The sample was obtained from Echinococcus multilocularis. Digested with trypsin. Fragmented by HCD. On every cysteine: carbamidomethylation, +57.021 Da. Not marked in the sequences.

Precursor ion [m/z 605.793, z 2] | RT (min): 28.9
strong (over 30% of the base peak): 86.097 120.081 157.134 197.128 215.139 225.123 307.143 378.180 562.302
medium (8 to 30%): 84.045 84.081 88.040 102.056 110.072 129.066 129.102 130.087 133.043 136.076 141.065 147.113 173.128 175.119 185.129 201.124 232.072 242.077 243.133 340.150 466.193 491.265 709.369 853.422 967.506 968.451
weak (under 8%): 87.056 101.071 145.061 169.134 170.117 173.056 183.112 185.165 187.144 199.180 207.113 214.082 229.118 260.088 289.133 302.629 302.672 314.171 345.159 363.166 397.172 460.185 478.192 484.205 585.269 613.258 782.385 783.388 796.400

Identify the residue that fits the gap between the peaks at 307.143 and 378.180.
The match is alanine (A): gap 71.037, residue mass 71.037.

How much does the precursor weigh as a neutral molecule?
The m/z less the proton mass (1.00728), all multiplied by 2, is 1209.571 Da.

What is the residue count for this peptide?
The peptide has 11 residues.

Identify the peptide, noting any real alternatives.
ELDGSFALACK (high)

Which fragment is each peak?
84.05	Imm-E-H2O
84.08	Imm-K-NH3
86.10	Imm-L/I
88.04	Imm-D
102.06	a1
120.08	Imm-F
129.10	y1-H2O
130.09	y1-NH3
133.04	Imm-C(cam)
145.06	internal GS
147.11	y1
157.13	internal AL-CO
173.06	internal DG
185.13	internal AL
201.12	internal LD-CO
215.14	a2
225.12	b2-H2O
229.12	internal LD
242.08	internal DGS-H2O
243.13	b2
260.09	internal DGS
289.13	y2-H2O
307.14	y2
340.15	b3-H2O
345.16	internal LAC
363.17	internal GSFA
378.18	y3
397.17	b4-H2O
484.21	b5-H2O
491.27	y4
562.30	y5
709.37	y6
796.40	y7
853.42	y8
968.45	y9

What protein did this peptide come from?
glutamine--fructose-6-phosphate transaminase (isomerizing) (EmuJ_000097800, A0A087VYF2), residues 185 to 195.

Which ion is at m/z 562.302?
You are looking at y5 at m/z 562.302, which corresponds to the last 5 residues (ALACK), charge 1+.